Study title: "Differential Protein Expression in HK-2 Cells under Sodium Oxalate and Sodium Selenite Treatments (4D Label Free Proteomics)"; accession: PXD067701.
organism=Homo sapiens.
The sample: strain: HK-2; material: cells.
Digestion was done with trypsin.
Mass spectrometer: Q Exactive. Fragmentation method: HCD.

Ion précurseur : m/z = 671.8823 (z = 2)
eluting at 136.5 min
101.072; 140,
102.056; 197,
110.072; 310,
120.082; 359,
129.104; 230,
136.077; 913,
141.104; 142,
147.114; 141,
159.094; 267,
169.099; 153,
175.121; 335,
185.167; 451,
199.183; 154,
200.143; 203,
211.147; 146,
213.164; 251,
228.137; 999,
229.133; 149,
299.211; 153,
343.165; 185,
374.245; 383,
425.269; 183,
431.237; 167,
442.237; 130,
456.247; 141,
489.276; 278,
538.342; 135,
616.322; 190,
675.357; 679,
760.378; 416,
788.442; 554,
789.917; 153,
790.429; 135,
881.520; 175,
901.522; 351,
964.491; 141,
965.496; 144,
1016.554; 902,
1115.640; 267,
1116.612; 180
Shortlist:
- GGLVDLLWDGGLK	confident
Backbone bonds with an ion: 8 of 12 | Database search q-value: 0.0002 | Source protein: Glycerol-3-phosphate acyltransferase 4 (GPAT4, Q86UL3) | Position in protein: 414-426 | Organism: Homo sapiens | Measured neutral mass: 1341.750 Da | Cleavage: one end was not made by the enzyme | Order taken from the database: G1-L3, G10-L12
Peak annotations:
147.114 y1
374.245 y4
489.276 y5
675.357 y6
788.442 y7
901.522 y8
1016.554 y9
1115.640 y10
228.137 b3
442.237 b5
129.104 y1-H2O
299.211 y3-H2O
200.143 a3
185.167 internal LV-CO
213.164 internal LV
343.165 internal DGGL
159.094 W immonium